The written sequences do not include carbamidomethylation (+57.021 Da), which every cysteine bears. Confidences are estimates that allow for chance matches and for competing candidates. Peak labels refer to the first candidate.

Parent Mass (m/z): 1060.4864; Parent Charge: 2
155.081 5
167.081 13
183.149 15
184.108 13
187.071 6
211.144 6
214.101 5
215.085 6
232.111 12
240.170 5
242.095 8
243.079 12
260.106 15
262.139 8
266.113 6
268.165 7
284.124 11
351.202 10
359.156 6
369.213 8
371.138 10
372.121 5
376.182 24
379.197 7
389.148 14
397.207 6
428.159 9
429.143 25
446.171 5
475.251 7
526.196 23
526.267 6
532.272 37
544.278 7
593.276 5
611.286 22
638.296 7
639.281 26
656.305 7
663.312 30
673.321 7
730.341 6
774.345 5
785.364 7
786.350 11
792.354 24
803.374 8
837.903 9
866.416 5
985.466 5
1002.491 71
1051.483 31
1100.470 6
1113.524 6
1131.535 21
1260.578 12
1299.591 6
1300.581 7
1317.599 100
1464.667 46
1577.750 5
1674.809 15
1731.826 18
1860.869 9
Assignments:
1317.599: y12
1002.491: y9
1464.667: y13
532.272: y5
1051.483: p-H2O++
663.312: y6
639.281: b6-NH3
429.143: b4-NH3
376.182: y3
792.354: y7
526.196: b5-NH3
1131.535: y10
1731.826: y16
1674.809: y15
260.106: b2
183.149: int PL-CO
389.148: b3
1260.578: y11
232.111: a2
243.079: b2-NH3
786.350: b7-NH3
284.124: int EGP
371.138: b3-H2O
1860.869: y17
428.159: b4-H2O
837.903: y15++
242.095: b2-H2O
262.139: y2
803.374: b7
544.278: int PLFGE
475.251: y4
268.165: int GPL
656.305: b6
638.296: b6-H2O
1300.581: y12-NH3
785.364: b7-H2O
673.321: int PLFGEE
211.144: int PL
1100.470: b10-H2O
397.207: int EGPL
1299.591: y12-H2O
266.113: int EGP-H2O
1113.524: y10-H2O
187.071: int EG
359.156: y3-NH3
372.121: b3-NH3
1577.750: y14
985.466: y9-NH3
866.416: y16++
446.171: b4
155.081: int GP
774.345: y7-H2O
Sequences that fit:
  QMEGPLFGEEPIEMGVNDK: secure
Chemical formula: C91H142N22O32S2
Calculated monoisotopic mass: 2118.9602 Da
Intensity explained: 88%
Bond coverage: 15 of 18
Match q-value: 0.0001
Measured neutral mass: 2118.958 Da
Residues the ladder does not order: Q1-M2, P11-I12, D18-K19

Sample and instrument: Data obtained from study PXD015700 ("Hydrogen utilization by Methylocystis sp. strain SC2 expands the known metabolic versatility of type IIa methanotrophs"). Organism: Methylocystis hydrogenophila. Recorded for this sample: strain: SC2; material: cells. Proteolysis was carried out with trypsin. Measurements were performed with Q Exactive as the instrument.